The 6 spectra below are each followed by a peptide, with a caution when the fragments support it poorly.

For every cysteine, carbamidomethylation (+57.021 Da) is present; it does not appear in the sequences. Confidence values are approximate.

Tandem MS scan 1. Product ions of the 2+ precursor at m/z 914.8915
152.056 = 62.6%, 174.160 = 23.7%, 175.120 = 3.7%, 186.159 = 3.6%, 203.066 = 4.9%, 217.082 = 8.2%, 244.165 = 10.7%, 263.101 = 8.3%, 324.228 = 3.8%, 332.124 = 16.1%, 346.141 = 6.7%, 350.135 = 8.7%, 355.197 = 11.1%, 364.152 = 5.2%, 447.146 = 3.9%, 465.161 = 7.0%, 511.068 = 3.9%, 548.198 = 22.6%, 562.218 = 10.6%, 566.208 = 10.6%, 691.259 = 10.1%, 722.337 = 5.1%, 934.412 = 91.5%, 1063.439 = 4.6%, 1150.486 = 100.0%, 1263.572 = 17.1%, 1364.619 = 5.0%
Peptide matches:
  DSFDTISEPDSFDEPK: 99%
Backbone bonds with an ion: 8 of 15
Order not shown by the fragments: D1-S2, S7-E8, P9-D10, S11-E14, P15-K16
Peak annotations: b2+ (203.066), internal-DT (217.082), y2+ (244.165), internal-FD (263.101), b3-H2O+ (332.124), internal-FDT-H2O (346.141), b3+ (350.135), y3-H2O+ (355.197), internal-FDT (364.152), b4-H2O+ (447.146), b4+ (465.161), b5-H2O+ (548.198), internal-PDSFD (562.218), b5+ (566.208), internal-PDSFDE (691.259), y6+ (722.337), y8+ (934.412), y10+ (1150.486), y11+ (1263.572), y12+ (1364.619)

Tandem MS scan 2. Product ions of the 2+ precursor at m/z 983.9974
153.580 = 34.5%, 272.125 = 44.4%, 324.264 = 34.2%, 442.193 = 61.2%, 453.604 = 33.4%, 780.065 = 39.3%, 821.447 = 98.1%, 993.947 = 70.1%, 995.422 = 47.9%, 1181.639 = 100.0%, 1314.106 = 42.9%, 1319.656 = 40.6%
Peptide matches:
  DGVSEGQLFNVLQYELR: 60%
  none of these: 40%
Peak annotations: b3+ (272.125), y6+ (821.447), y9+ (1181.639)

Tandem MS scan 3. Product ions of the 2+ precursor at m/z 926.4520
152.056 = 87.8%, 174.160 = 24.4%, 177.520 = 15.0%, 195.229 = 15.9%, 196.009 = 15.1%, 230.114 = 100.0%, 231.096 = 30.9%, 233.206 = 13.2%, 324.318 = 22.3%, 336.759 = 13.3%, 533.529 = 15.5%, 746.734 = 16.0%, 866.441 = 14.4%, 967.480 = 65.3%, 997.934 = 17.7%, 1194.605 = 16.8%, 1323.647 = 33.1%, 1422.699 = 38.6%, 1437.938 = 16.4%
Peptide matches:
  TQEAVENIFTEIESNK: 90%
Backbone bonds with an ion: 5 of 15
Order not shown by the fragments: T1-Q2, E3-A4, N7-I8, F9-K16
Peak annotations: b2+ (230.114), internal-TE (231.096), y8+ (967.480), y10+ (1194.605), y11+ (1323.647), y12+ (1422.699)

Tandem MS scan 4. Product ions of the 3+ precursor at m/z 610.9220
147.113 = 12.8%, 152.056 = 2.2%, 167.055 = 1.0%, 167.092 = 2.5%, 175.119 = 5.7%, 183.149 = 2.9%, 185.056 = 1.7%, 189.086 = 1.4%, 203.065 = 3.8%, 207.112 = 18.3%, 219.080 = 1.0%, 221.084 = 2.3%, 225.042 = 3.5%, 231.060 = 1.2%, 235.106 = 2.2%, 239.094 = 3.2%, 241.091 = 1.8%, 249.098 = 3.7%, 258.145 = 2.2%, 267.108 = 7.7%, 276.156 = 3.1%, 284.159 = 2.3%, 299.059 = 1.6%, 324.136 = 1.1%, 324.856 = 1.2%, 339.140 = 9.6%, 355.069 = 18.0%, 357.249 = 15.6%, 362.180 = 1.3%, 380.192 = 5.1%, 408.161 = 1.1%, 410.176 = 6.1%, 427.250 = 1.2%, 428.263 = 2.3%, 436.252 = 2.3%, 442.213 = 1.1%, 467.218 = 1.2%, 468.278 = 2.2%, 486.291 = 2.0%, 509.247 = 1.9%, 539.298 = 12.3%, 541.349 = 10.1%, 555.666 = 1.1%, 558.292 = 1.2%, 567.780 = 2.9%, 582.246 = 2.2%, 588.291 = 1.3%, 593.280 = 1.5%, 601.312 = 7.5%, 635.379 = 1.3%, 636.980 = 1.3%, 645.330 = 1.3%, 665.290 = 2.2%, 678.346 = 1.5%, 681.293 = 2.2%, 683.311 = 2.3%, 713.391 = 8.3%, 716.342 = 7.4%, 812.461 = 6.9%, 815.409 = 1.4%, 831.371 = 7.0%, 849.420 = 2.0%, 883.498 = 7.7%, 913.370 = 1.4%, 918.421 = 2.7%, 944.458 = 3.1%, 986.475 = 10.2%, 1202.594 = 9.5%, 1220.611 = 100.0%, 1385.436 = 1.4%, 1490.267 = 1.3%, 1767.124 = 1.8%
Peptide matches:
  EHISDTDDSDDDEPLK: 99%
Backbone bonds with an ion: 12 of 15
Order not shown by the fragments: E1-H2, P14-L15
Peak annotations: y1+ (147.113), b2-H2O+ (249.098), b2+ (267.108), y3+ (357.249), b3-H2O+ (362.180), b3+ (380.192), b4+ (467.218), y4-H2O+ (468.278), y4+ (486.291), b5+ (582.246), y5+ (601.312), b6-H2O+ (665.290), b6+ (683.311), y6+ (716.342), y7+ (831.371), b8+ (913.370), y8+ (918.421)

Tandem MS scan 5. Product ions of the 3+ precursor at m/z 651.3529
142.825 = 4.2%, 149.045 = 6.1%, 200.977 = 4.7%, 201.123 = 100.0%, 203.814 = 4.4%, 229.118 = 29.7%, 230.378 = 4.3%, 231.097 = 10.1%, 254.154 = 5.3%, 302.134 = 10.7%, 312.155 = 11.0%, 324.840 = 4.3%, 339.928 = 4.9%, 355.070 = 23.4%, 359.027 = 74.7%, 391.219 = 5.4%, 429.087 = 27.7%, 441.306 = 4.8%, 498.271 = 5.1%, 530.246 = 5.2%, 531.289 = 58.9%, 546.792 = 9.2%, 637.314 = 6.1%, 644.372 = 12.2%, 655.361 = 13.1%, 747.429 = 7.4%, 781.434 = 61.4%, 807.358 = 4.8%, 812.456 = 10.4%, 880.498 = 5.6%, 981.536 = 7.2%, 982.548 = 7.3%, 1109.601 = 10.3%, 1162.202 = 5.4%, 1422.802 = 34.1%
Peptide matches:
  DLTEAISIQTVHLPATSR: 99%
Backbone bonds with an ion: 10 of 17
Order not shown by the fragments: D1-L2, T3-E4, S7-I8, P14-R18
Peak annotations: a2+ (201.123), b2+ (229.118), internal-TE (231.097), internal-TEA (302.134), b3-H2O+ (312.155), y7++ (391.219), b5+ (530.246), y5+ (531.289), y10-NH3++ (546.792), y6+ (644.372), y12++ (655.361), y14++ (747.429), y7+ (781.434), y8+ (880.498), y9+ (981.536), y10+ (1109.601), y13+ (1422.802)

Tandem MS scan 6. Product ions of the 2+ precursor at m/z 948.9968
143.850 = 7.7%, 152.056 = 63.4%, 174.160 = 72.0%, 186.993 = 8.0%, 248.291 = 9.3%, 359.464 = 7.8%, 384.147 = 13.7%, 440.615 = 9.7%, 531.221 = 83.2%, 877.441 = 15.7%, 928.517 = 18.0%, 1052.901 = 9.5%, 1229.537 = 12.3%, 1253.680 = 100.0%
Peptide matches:
  (pyro)-QSANFLPEVPETQLGRK: 90%
Backbone bonds with an ion: 4 of 16
Order not shown by the fragments: Q1-N4, P7-V9, P10-K17
Peak annotations: b4+ (384.147), b5+ (531.221), y8+ (928.517), y11+ (1253.680)

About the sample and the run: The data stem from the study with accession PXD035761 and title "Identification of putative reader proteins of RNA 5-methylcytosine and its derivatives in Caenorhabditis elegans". The sample material stems from Caenorhabditis elegans. Digestion was done with trypsin. MS used: Q Exactive. Peaks come from MaxQuant's processed lists, in which most multiply charged fragments are given as 1+.